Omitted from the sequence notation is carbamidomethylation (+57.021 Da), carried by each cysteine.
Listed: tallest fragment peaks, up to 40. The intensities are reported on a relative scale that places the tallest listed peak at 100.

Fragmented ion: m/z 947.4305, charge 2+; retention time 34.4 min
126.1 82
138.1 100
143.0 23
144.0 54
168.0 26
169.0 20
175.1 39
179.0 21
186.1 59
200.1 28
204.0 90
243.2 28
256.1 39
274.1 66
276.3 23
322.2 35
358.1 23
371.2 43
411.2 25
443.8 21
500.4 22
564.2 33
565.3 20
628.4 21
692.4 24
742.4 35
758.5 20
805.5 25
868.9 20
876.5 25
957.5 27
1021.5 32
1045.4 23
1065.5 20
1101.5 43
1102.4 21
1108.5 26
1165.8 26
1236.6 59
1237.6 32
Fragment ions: 143.0 b2, 175.1 y1, 256.1 b3, 322.2 y2, 500.4 b5, 564.2 y4, 692.4 y5, 805.5 y6, 876.5 y15^2, 1021.5 y8, 1108.5 y9
Top candidate: AALEDNN(+0.98)GSSELQEIM(+15.99)R
Confidence: 0.85
Close rivals: AALEDN(+0.98)NGSSELQEIM(+15.99)R 0.15
Mods: deamidation on N7 and oxidation on M16
Cleavages seen: 10 of 16
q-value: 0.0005

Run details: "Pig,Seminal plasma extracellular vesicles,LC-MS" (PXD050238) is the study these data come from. The material is from Sus scrofa domesticus. Sample details: strain: Yorkshire; material: seminal plasma extracellular vesicles; extract: ultracentrifugation-isolated vesicles, urea lysis, FASP trypsin digest. The proteins were cleaved with trypsin. MS/MS on Orbitrap Fusion, fragmentation by HCD. Fragment tolerance: 0.5 m/z.